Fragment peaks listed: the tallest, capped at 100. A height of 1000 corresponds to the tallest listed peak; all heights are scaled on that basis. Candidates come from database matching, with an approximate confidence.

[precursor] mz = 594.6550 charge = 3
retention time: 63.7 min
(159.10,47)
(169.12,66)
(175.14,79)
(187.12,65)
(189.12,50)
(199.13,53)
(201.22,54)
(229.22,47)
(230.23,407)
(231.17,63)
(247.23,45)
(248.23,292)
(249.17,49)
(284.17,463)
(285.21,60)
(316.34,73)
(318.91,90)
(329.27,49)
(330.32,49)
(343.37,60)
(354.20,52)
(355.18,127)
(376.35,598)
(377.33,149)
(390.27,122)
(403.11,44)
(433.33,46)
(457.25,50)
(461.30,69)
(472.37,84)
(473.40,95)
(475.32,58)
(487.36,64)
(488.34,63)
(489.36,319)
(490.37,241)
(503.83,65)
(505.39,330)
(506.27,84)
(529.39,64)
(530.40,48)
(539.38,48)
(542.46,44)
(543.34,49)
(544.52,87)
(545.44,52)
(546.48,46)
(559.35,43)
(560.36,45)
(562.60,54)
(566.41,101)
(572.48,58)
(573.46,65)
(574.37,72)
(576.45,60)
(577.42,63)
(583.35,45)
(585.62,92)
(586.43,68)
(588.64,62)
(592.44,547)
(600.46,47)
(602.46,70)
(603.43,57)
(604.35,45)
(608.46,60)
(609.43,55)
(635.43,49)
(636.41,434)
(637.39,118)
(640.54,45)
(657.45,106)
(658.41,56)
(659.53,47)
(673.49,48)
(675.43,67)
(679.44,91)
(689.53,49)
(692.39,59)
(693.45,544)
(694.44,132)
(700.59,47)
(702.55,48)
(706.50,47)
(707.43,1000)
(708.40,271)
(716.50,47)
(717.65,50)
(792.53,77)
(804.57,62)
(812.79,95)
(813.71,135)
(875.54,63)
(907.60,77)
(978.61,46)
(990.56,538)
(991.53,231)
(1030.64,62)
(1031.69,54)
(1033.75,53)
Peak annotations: 376.35 -> y(1) +K[TMT6plex] | 505.39 -> y(2) +E | 592.44 -> y(3) +S | 693.45 -> y(4) +T | 792.53 -> y(5) +V | 907.60 -> y(6) +D | 978.61 -> y(7) +A | 390.27 -> b(1) +[TMT6plex]-C[Carbamidomethyl] | 489.36 -> b(2) +V | 636.41 -> b(3) +F | 318.91 -> b(3)^2+ | 707.43 -> b(4) +A | 804.57 -> b(5) +P | 875.54 -> b(6) +A | 990.56 -> b(7) +D | 675.43 -> y(4)-H2O | 461.30 -> a(2) | 679.44 -> a(4) | 377.33 -> y(1) 13C | 506.27 -> y(2) 13C | 637.39 -> b(3) 13C | 694.44 -> y(4) 13C | 708.40 -> b(4) 13C | 991.53 -> b(7) 13C
Possible sequences:
- [TMT6plex]-C[Carbamidomethyl]VFAPADVTSEK[TMT6plex] (confidence 0.99)
Calculated monoisotopic mass: 1780.9435 Da | Matched intensity: 51% | Bonds covered: 11 of 11 | From protein: 3-hydroxyacyl-CoA dehydrogenase type-2 (HSD17B10, Q99714) | Species: Homo sapiens | Measured neutral mass: 1780.943 Da

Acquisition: organism=Homo sapiens. Cleaved with trypsin. Instrument: Orbitrap Fusion; fragmentation: HCD. Fragment masses are of low resolution, good to about 0.5 m/z.